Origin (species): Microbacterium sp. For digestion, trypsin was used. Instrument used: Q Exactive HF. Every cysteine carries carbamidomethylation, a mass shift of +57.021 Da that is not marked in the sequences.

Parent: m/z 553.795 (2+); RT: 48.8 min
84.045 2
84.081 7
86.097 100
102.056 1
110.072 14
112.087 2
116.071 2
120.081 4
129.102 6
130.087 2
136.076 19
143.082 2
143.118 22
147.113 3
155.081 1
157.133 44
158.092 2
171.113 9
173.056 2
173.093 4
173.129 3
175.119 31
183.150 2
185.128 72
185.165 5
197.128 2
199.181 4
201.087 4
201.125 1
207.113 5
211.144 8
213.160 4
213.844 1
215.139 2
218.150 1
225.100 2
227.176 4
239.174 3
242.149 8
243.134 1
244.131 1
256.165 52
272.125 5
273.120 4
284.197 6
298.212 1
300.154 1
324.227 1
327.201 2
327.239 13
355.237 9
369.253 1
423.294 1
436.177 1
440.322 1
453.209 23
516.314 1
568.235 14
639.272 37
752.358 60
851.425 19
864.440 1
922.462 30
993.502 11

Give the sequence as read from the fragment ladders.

The precursor m/z of 553.795 at charge 2+ translates to a neutral mass of 1105.575 Da.

From the C-terminus, the y series, with water plus one proton (19.018) as its origin:
y1 175.119: +156.101 = R
y3 453.209: +278.090 = possibly D + Y, or F + M, or M + M(+15.99)
y4 568.235: +115.026 = D
y5 639.272: +71.037 = A
y6 752.358: +113.086 = L/I
y7 851.425: +99.067 = V
y8 922.462: +71.037 = A
y9 993.502: +71.040 = A
Step from the final y ion to the whole peptide (MH+): 113.08 = L/I

The b ladder begins at 1.007 (a proton) and is read from the N-terminus:
b2 185.128: +184.121 = possibly A + L/I
b3 256.165: +71.037 = A
b4 355.237: +99.072 = V

These singly charged ions give only part of the sequence: LAAVLAD[278.090 Da]R. Leu and Ile weigh the same, so both are written L.

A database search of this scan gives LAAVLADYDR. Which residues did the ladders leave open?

YD weighs 278.090, for the gap of 278.090.
Total: 1105.577 Da calculated, 1105.575 Da from the precursor.

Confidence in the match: 99%
Fragment ions:
86.097 immonium L/I
112.087 immonium R-NH3
136.076 immonium Y
143.082 internal AA
143.118 internal AV-CO
157.133 a2
158.092 y1-NH3
171.113 internal AV
175.119 y1
185.128 b2
185.165 internal VL-CO
213.160 internal VL
242.149 internal AAV
256.165 b3
273.120 y2-NH3
284.197 internal AVL
300.154 internal LAD
327.239 a4
355.237 b4
453.209 y3
568.235 y4
639.272 y5
752.358 y6
851.425 y7
922.462 y8
993.502 y9